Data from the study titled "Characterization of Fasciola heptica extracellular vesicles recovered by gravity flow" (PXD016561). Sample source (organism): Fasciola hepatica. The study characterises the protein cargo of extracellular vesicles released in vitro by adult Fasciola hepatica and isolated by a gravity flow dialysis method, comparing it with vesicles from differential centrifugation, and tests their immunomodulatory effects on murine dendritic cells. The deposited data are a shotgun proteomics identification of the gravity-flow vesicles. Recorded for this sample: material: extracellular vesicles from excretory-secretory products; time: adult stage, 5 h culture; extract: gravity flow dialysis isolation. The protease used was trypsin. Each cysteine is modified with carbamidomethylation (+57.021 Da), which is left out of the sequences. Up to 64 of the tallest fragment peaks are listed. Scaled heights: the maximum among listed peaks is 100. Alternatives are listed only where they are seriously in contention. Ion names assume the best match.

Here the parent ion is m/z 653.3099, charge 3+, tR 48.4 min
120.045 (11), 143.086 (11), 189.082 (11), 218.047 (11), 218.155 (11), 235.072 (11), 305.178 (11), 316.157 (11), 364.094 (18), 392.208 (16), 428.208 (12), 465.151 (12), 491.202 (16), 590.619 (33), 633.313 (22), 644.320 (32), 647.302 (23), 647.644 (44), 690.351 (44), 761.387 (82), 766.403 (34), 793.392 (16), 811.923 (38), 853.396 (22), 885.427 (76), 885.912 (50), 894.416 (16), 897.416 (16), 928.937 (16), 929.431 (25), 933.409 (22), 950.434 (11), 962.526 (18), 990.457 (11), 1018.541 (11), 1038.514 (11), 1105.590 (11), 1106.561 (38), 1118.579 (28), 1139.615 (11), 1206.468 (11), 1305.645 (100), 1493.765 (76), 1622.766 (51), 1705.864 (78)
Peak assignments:
305.178	y3 +SAK
392.208	y4 +S
1118.579	y10
690.351	y12^2 +NF
1493.765	y13 +N
1622.766	y14 +E
885.427	y15^2 +M[Oxidation]
928.937	y16^2 +S
189.082	b2 +TS
465.151	b4 +M[Oxidation]E
897.416	b16-H2O^2
647.302	precursor-H2O^3
647.644	precursor-NH3^3
929.431	y16^2 isotope
Match: TSM[Oxidation]ENNFRPVQM[Oxidation]VSSAK
Match probability: 0.99
Other candidates: none close
Calculated monoisotopic mass: 1956.9033 Da
Mass error: +2.3 ppm
Bonds covered: 8 of 16
Species: Fasciola hepatica
Neutral mass: 1956.908 Da
Residues the ladder does not order: N6-F7, R8-V13, S15-K17